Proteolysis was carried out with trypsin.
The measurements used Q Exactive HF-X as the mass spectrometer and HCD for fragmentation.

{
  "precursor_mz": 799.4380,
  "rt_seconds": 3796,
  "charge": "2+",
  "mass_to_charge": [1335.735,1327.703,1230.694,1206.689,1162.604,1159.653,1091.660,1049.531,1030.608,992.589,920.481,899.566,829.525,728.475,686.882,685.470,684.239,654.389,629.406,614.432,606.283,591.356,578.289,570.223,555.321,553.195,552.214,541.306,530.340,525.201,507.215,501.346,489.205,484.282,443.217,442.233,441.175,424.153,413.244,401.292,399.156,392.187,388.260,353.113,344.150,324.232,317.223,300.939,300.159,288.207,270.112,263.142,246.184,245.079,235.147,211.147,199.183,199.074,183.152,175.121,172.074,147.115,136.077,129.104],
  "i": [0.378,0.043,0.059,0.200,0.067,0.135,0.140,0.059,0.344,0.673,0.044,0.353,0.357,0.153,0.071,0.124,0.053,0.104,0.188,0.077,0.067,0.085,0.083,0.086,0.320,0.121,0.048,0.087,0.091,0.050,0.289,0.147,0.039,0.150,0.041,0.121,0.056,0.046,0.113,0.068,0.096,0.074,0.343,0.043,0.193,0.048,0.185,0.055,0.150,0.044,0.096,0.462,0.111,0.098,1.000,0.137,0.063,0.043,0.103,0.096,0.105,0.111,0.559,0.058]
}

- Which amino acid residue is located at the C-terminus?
  That is arginine (R).

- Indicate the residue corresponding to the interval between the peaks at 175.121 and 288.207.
  Taking the difference yields 113.086, in agreement with leucine or isoleucine (L/I), residue mass 113.084.

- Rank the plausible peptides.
  #1 YVEDVYTVVELLR (firm)

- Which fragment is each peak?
  a2	235.147
y8	992.589
imm. Y	136.077
b2	263.142
y11	1335.735
y7	829.525
b4	507.215
y10	1206.689
internal VED	344.150
y5	629.406
y6	728.475
y9	1091.660
internal ED	245.079
y1	175.121
y4	530.340
a5	578.289
b3	392.187
y3	401.292
b5	606.283
y2	288.207
internal VEDV	443.217
b4-H2O	489.205
Likely co-fragmented peptide: LIPLIEVDDPIFSK, 2+, precursor 799.97. Ions: y1 147.115, b3 324.232, y5 591.356, y8 920.481, y9 1049.531